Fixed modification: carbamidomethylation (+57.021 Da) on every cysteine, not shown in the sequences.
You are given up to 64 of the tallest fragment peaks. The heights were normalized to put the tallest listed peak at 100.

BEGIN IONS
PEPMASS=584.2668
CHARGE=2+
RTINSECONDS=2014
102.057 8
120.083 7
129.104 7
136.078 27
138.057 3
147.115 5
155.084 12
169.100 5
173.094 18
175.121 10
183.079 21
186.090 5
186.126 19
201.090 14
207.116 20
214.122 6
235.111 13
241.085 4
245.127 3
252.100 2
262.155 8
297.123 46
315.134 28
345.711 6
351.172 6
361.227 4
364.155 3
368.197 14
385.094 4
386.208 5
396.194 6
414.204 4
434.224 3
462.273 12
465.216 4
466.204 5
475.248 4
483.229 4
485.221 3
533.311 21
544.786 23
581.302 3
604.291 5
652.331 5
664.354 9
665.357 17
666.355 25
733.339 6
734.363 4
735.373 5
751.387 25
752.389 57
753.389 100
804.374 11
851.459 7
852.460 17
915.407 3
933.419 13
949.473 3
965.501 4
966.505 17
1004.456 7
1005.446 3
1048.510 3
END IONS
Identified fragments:
y1 +R 175.121
y3 +NW 475.248
y4 +E 604.291
y5 +E 733.339
y6 +A 804.374
y7 +E 933.419
y8 +A 1004.456
b2 +YA 235.111
b3 +E 364.155
y7-H2O 915.407
a2 207.116
immonium E 102.057
immonium Y 136.078
Proposed peptide: YAEAEENWR
Est. probability: 99%
Close rivals: n/a
Mods: none; Formula: C51H70N14O18; Precursor error: +16.9 ppm; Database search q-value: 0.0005; Protein: tRNA (Adenosine(37)-N6)-threonylcarbamoyltransferase complex dimerization subunit type 1 TsaB (tsaB, A0A2R7ZWK3); Protein positions: 217-225; Neutral mass: 1166.519 Da

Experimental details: The sample: material: bacterial cells; medium: meat simulation medium; time: exponential growth phase. The sample was digested using trypsin. Instrument = Q Exactive HF-X; fragmentation = HCD.